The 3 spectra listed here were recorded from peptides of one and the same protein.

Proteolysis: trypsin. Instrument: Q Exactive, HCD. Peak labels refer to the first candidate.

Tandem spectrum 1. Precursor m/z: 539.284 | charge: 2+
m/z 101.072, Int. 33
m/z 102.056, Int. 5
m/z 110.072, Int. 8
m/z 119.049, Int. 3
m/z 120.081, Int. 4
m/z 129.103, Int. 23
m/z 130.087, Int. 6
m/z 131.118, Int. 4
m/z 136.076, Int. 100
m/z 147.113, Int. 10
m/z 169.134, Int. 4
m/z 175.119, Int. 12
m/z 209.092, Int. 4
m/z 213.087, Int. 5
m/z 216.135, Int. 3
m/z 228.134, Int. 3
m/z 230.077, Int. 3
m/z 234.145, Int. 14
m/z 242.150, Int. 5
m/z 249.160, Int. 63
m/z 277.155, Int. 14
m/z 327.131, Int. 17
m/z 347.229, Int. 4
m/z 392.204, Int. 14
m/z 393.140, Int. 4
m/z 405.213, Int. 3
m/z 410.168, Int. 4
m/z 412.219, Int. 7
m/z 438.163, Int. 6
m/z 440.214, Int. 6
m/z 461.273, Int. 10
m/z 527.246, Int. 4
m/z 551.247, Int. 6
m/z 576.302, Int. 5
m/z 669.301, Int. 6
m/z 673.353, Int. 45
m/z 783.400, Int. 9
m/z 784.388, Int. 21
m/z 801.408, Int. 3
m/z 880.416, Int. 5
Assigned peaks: 147.11 -> y1; 234.15 -> y2; 347.23 -> y3; 461.27 -> y4; 576.30 -> y5; 673.35 -> y6; 801.41 -> y7; 277.16 -> b2; 405.21 -> b3; 129.10 -> y1-18; 130.09 -> y1-17; 216.14 -> y2-18; 783.40 -> y7-18; 784.39 -> y7-17; 392.20 -> y7-18^2+; 249.16 -> a2; 213.09 -> internal-PD; 228.13 -> internal-NL; 230.08 -> internal-DN; 242.15 -> internal-LQ; 327.13 -> internal-PDN; 440.21 -> internal-PDNL; 527.25 -> internal-PDNLS; 101.07 -> imm Q; 136.08 -> imm Y
Best match: YLQPDNLSK
Conf.: very strong

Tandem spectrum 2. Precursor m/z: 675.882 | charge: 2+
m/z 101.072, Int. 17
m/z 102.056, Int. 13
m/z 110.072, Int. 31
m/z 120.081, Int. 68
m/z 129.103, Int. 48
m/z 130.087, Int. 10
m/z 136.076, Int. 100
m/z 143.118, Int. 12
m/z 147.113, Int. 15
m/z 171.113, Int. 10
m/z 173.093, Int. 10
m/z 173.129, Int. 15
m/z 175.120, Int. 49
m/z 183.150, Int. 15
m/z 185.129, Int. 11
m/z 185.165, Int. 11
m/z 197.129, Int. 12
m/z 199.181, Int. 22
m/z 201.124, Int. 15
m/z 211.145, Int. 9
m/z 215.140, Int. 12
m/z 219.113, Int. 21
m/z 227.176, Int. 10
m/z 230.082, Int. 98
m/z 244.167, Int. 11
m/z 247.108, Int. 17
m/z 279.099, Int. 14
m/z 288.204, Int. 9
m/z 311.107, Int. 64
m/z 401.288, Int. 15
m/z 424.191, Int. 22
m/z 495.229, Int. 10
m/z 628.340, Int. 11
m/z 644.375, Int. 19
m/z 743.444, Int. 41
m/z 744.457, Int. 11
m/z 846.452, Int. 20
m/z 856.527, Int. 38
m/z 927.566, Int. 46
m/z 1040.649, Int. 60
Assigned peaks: 175.12 -> y1; 288.20 -> y2; 401.29 -> y3; 644.38 -> y5; 743.44 -> y6; 856.53 -> y7; 927.57 -> y8; 1040.65 -> y9; 311.11 -> b2; 424.19 -> b3; 495.23 -> b4; 247.11 -> b2-64; 185.13 -> internal-LA; 199.18 -> internal-IL-28; 227.18 -> internal-IL; 101.07 -> imm Q; 136.08 -> imm Y
Best match: YM(ox)LAIVQDILR
Conf.: strong

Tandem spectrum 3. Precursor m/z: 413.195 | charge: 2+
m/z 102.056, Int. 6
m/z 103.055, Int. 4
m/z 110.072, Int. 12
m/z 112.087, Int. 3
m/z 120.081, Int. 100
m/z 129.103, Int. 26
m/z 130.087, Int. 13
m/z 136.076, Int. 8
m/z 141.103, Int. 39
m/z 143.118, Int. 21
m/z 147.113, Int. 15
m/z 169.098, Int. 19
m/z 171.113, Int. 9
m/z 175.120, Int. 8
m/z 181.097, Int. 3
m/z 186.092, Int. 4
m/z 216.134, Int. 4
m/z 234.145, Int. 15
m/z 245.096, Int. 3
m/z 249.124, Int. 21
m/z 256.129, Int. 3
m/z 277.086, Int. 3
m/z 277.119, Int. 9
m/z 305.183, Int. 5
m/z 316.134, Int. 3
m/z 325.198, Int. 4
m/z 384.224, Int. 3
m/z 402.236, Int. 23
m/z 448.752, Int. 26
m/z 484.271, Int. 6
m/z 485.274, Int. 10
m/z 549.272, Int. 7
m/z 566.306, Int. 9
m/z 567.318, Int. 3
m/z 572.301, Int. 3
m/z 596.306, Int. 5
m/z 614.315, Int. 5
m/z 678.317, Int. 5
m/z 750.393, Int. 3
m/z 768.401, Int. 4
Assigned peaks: 147.11 -> y1; 234.15 -> y2; 305.18 -> y3; 402.24 -> y4; 549.27 -> y5; 678.32 -> y6; 277.12 -> b2; 129.10 -> y1-18; 130.09 -> y1-17; 216.13 -> y2-18; 384.22 -> y4-18; 485.27 -> y5-64; 614.32 -> y6-64; 249.12 -> a2; 141.10 -> internal-PA-28; 169.10 -> internal-PA; 245.10 -> internal-M(ox)P; 256.13 -> internal-PAS; 277.09 -> internal-EM(ox); 316.13 -> internal-M(ox)PA; 102.06 -> imm E; 120.08 -> imm F
Best match: FEM(ox)PASK
Conf.: very strong

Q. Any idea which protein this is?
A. Microsomal triglyceride transfer protein large subunit (MTTP, P55157, Homo sapiens).

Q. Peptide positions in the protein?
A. YLQPDNLSK (314-322), YMLAIVQDILR (574-584), FEMPASK (585-591).

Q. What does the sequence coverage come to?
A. 3% of the protein: 27 of 894 residues.